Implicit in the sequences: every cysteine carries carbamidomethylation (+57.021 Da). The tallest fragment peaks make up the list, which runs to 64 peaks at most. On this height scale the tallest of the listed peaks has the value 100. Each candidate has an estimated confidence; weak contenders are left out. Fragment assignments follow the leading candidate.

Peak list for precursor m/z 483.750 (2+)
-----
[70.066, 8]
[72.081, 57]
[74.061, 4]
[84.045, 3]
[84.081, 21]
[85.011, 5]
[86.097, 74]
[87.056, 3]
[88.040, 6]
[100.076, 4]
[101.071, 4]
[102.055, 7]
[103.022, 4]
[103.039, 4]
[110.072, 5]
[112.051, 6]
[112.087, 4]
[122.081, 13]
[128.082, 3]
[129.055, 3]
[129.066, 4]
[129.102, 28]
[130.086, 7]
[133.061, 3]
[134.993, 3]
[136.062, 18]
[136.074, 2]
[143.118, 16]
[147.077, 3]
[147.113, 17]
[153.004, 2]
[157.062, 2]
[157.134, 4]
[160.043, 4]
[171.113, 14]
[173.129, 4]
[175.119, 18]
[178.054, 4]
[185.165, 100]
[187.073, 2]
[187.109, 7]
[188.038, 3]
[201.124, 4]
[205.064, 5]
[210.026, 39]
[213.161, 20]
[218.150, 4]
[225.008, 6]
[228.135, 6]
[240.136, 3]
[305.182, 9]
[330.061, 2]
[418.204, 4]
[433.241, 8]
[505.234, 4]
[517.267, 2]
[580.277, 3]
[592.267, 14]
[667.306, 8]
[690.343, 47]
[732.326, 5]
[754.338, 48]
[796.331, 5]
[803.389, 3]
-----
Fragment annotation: y1 (147.113) | y2 (218.150) | y3 (305.182) | y5 (433.241) | y6 (580.277) | y7 (667.306) | y8 (754.338) | b2 (213.161) | y1-H2O (129.102) | y1-NH3 (130.086) | y2-NH3 (201.124) | y8-CH4SO (690.343) | a2 (185.165) | internal GA-CO (101.071) | internal GA (129.066) | internal M(ox)G (205.064) | immonium V (72.081) | immonium K-NH3 (84.081) | immonium L/I (86.097)
What it could be:
1) VISSM(ox)GASAK: secure
Mods: oxidation on M5 | Matched intensity: 62% | Bonds covered: 7 of 9 | Neutral mass: 965.485 Da

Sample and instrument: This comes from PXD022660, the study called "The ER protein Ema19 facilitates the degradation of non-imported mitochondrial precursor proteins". The study covers Chlamydomonas reinhardtii and Saccharomyces cerevisiae. Experimental condition: material: cell lysate; medium: full medium with 2% glucose; extract: GFP-Trap co-immunoprecipitation, on-bead tryptic digest. The enzyme used for digestion was trypsin. Instrument: Q Exactive HF. Note that fragments of known charge are reported as if singly charged.